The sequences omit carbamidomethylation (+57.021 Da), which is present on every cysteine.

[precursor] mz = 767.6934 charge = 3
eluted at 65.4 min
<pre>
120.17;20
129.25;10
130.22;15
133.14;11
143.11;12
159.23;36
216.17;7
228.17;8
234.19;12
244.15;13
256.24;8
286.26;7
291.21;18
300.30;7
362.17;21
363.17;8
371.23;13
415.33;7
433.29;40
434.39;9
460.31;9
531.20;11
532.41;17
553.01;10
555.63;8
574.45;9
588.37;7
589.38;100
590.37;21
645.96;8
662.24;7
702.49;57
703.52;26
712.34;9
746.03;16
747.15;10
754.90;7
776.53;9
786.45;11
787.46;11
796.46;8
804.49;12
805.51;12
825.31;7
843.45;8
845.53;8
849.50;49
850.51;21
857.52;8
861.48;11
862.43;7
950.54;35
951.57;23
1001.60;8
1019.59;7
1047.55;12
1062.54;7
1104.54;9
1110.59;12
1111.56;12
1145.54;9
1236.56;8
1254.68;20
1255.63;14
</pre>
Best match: AALDCTTAGWGSCTFIGVAAGSK
Posterior probability: 99%
Also possible: none
Elemental formula: C98H153N27O33S2
Protein match: All-trans-retinol dehydrogenase [NAD(+)] ADH4 (ADH4, P08319)
Residues whose order the peaks leave open: T6-A8, S22-K23
Ion assignments:
* 589.38 = y7
* 702.49 = y8
* 849.50 = y9
* 433.29 = y5
* 159.23 = W immonium
* 950.54 = y10
* 703.52 = y8 isotope
* 951.57 = y10 isotope
* 850.51 = y9 isotope
* 590.37 = y7 isotope
* 362.17 = y4
* 120.17 = F immonium
* 1254.68 = y13
* 291.21 = y3
* 532.41 = y6
* 130.22 = y1-NH3
* 1255.63 = y13 isotope
* 371.23 = b4
* 1110.59 = y11
* 1047.55 = b10
* 234.19 = y2
* 143.11 = b2
* 804.49 = b8
* 531.20 = b5
* 861.48 = b9
* 786.45 = b8-H2O
* 553.01 = b11^2
* 434.39 = y5 isotope
* 1104.54 = b11
* 228.17 = a3
* 256.24 = b3
* 1236.56 = y13-H2O
* 843.45 = b9-H2O
* 415.33 = y5-H2O
* 216.17 = y2-H2O
* 862.43 = b9 isotope
* 1019.59 = a10

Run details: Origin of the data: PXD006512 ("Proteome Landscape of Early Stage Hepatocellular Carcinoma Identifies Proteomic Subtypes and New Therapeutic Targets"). Sample source (organism): Homo sapiens. Protein cleavage by trypsin. Recorded with HCD fragmentation (instrument: Orbitrap Fusion). Low-resolution MS/MS; allow 0.5 m/z on fragment masses.